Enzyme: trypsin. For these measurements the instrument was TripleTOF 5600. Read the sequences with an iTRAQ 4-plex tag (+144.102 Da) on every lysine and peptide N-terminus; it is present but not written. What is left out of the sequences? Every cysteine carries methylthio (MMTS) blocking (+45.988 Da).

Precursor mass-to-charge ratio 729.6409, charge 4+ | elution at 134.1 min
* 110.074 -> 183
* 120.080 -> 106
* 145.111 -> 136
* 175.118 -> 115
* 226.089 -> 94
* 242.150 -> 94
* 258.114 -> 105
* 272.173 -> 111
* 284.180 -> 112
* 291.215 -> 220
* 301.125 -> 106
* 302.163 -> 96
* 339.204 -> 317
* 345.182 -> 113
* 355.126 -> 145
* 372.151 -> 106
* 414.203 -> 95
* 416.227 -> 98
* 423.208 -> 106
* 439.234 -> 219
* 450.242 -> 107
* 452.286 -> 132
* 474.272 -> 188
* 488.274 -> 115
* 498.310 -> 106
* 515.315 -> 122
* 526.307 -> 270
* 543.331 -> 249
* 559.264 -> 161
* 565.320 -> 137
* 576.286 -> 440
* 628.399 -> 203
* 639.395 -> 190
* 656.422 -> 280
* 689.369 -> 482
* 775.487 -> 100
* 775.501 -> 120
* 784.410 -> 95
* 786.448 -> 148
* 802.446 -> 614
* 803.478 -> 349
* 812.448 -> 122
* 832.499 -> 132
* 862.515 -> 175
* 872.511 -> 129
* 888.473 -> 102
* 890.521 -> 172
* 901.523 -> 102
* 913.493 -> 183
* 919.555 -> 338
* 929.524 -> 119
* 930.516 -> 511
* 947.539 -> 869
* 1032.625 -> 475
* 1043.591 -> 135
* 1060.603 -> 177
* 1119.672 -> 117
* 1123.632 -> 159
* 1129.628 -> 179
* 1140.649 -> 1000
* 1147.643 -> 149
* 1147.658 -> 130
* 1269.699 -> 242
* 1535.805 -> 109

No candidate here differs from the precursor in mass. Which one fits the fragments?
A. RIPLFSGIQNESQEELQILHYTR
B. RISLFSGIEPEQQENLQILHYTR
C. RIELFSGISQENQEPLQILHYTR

C, sequence RIELFSGISQENQEPLQILHYTR. b and y ions matched to peaks: 7 for A, 8 for B and 18 for C.

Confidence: almost certain, 99%
Peak labels: {"175.118": "y1 +R", "439.234": "y3 +YT", "576.286": "y4 +H", "689.369": "y5 +L", "802.446": "y6 +I", "930.516": "y7 +Q", "1043.591": "y8 +L", "1140.649": "y9 +P", "1269.699": "y10 +E", "543.331": "b3 +RIE", "272.173": "b3++", "656.422": "b4 +L", "803.478": "b5 +F", "890.521": "b6 +S", "947.539": "b7 +G", "474.272": "b7++", "1147.658": "b9 +IS", "888.473": "b14++", "559.264": "y4-NH3", "913.493": "y7-NH3", "1123.632": "y9-NH3", "526.307": "b3-NH3", "639.395": "b4-NH3", "786.448": "b5-NH3", "872.511": "b6-H2O", "929.524": "b7-H2O", "1129.628": "b9-H2O", "565.320": "b9-H2O++", "242.150": "internal-LQ", "339.204": "internal-PLQ", "372.151": "internal-QEN", "452.286": "internal-PLQI", "110.074": "imm H", "120.080": "imm F", "145.111": "intact tag"}